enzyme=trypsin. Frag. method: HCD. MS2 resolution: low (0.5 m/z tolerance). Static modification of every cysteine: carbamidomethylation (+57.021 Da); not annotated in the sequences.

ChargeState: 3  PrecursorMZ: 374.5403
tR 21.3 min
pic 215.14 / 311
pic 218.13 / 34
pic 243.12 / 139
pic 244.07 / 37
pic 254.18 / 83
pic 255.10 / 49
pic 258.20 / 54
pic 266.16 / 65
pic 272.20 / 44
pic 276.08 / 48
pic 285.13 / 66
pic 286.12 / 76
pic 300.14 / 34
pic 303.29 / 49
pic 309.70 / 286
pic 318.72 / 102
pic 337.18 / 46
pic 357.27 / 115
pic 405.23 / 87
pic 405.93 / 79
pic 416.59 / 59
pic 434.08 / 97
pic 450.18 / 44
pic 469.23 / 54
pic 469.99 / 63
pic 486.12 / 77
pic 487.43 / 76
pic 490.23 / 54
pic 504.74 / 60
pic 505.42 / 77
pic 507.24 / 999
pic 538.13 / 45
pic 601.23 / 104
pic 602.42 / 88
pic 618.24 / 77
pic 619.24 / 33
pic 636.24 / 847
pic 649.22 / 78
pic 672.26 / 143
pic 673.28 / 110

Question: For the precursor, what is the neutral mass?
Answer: (m/z − 1.00728) × 3 = 1120.599 Da.

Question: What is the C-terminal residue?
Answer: R = arginine.

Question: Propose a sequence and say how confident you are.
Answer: LAAGHADITPR [0.99]

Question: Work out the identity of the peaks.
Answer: [(636.24, "b(7)"), (309.70, "b(7)-H2O++"), (672.26, "y(6)"), (601.23, "y(5)"), (318.72, "b(7)++"), (434.08, "y(8)++"), (405.23, "y(7)++"), (254.18, "y(2)-H2O"), (486.12, "y(4)"), (504.74, "y(10)++"), (272.20, "y(2)"), (450.18, "b(5)")]

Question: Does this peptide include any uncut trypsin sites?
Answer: None present.